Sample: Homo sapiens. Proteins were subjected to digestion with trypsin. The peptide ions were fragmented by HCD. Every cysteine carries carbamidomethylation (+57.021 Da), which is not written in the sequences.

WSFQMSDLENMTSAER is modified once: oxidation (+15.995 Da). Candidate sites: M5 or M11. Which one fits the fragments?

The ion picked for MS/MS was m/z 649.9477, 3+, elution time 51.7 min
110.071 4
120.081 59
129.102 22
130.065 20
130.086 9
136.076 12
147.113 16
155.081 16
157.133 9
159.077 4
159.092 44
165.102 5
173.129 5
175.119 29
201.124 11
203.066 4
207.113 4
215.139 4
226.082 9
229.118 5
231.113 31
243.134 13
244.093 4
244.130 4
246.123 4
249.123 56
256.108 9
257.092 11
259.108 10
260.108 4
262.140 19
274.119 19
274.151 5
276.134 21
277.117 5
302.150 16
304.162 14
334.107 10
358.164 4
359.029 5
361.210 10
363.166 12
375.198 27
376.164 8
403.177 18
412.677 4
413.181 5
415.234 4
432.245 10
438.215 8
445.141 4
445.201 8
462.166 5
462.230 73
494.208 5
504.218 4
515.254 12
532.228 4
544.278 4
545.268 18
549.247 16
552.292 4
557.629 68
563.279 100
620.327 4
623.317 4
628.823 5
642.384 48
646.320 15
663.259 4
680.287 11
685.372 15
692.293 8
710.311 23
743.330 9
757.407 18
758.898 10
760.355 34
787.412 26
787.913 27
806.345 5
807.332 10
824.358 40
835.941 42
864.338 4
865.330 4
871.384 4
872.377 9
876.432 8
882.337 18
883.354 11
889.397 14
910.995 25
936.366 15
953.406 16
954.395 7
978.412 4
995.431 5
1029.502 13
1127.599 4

M11 is the site: WSFQMSDLENM[+15.9949]TSAER. Localization to M11 is in line with y6 at 710.311, y7 at 824.358 and b7 at 882.337; localization to M5 is not.

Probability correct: 0.99
Ion assignments: imm F at 120.081 | SA internal at 159.077 | imm W at 159.092 | y1 at 175.119 | DL-CO internal at 201.124 | SD internal at 203.066 | LE-CO internal at 215.139 | EN-H2O internal at 226.082 | DL internal at 229.118 | LE internal at 243.134 | EN internal at 244.093 | a2 at 246.123 | b2-H2O at 256.108 | QM internal at 260.108 | b2 at 274.119 | FQ internal at 276.134 | y2 at 304.162 | MSD internal at 334.107 | DLE internal at 358.164 | SFQ internal at 363.166 | y3 at 375.198 | b3-H2O at 403.177 | y7++ at 412.677 | y4-NH3 at 445.201 | QMSD internal at 462.166 | y4 at 462.230 | SFQM internal at 494.208 | y5-H2O at 545.268 | b4 at 549.247 | y5 at 563.279 | y6-CH4SO at 646.320 | b5-NH3 at 663.259 | b5 at 680.287 | y6 at 710.311 | y7-CH4SO at 760.355 | y7-H2O at 806.345 | y7-NH3 at 807.332 | y7 at 824.358 | b7-H2O at 864.338 | y15-H2O++ at 872.377 | b7 at 882.337 | y8-CH4SO at 889.397 | y8-NH3 at 936.366 | y8 at 953.406 | b8-NH3 at 978.412 | b8 at 995.431